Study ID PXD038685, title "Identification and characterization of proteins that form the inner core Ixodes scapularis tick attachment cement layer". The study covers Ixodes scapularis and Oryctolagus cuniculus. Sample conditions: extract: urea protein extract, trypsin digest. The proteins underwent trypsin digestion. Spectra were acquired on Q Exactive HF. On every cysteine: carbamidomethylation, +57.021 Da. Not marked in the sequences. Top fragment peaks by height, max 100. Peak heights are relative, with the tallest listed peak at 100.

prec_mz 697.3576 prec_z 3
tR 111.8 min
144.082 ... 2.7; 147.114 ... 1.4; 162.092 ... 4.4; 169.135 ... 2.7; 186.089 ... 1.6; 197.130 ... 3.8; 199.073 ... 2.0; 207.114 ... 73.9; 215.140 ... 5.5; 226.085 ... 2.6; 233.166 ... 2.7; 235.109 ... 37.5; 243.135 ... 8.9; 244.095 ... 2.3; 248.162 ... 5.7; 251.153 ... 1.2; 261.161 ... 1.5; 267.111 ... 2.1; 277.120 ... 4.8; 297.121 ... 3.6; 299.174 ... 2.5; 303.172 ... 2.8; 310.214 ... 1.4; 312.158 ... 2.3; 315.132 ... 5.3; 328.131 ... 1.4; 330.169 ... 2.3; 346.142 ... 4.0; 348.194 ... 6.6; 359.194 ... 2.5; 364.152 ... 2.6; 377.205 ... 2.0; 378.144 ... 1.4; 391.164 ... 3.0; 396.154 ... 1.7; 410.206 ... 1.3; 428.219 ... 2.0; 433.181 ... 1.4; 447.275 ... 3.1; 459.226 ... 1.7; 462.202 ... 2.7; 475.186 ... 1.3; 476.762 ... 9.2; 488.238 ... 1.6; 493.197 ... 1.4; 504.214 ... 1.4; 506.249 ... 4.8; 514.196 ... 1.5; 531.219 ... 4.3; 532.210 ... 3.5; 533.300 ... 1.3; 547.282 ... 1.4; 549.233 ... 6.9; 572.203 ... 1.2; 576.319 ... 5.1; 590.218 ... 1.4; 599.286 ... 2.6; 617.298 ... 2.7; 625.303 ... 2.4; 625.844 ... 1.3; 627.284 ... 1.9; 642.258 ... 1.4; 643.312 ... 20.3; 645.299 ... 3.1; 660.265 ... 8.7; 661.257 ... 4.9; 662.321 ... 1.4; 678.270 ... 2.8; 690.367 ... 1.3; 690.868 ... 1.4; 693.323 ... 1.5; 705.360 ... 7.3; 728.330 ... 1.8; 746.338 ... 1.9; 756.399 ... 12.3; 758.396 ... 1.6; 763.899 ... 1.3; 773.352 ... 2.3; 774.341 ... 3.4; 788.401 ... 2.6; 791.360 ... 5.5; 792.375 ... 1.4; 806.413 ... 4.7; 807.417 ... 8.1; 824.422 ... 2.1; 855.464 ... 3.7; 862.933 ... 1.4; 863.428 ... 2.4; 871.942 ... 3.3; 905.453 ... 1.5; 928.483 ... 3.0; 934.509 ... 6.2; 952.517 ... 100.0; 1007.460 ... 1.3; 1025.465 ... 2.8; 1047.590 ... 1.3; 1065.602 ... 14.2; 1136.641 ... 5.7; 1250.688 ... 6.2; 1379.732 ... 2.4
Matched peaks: 147.11 -> y1, 248.16 -> y2, 377.21 -> y3, 506.25 -> y4, 643.31 -> y5, 756.40 -> y6, 855.46 -> y7, 952.52 -> y8, 476.76 -> y8++, 1065.60 -> y9, 533.30 -> y9++, 1136.64 -> y10, 1250.69 -> y11, 625.84 -> y11++, 1379.73 -> y12, 690.37 -> y12++, 763.90 -> y13++, 807.42 -> y14++, 871.94 -> y15++, 928.48 -> y16++, 235.11 -> b2, 348.19 -> b3, 1025.47 -> b9, 359.19 -> y3-H2O, 488.24 -> y4-H2O, 625.30 -> y5-H2O, 934.51 -> y8-H2O, 1047.59 -> y9-H2O, 862.93 -> y15-H2O++, 863.43 -> y15-NH3++, 459.23 -> b4-H2O, 693.32 -> b6-H2O, 1007.46 -> b9-H2O, 207.11 -> a2, 169.14 -> int. PV-CO, 186.09 -> int. NA, 197.13 -> int. PV, 215.14 -> int. IE-CO, 226.09 -> int. EN-H2O, 233.17 -> int. FI-CO, 243.14 -> int. IE, 244.10 -> int. EN, 251.15 -> int. IH, 261.16 -> int. FI, 267.11 -> int. HE, 277.12 -> int. FE, 297.12 -> int. ENA-H2O, 299.17 -> int. NAL, 310.21 -> int. LPV, 312.16 -> int. IES-H2O, 315.13 -> int. ENA, 330.17 -> int. IES, 346.14 -> int. ESF-H2O, 364.15 -> int. ESF, 378.14 -> int. HEE-H2O, 391.16 -> int. FEN, 396.15 -> int. HEE, 428.22 -> int. ENAL, 447.28 -> int. PVIH, 462.20 -> int. FENA, 493.20 -> int. ESFE, 576.32 -> int. PVIHE, 705.36 -> int. PVIHEE, 690.87 -> y12++ M+1
Putative peptide: SFIESFENALPVIHEETK, 0.99
Modified residues: none
Chemical formula: C95H144N22O31
Monoisotopic mass: 2089.0368 Da
Cleavages seen: 16 of 17
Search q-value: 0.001
Observed mass: 2089.051 Da
Residues the ladder does not order: S1-F2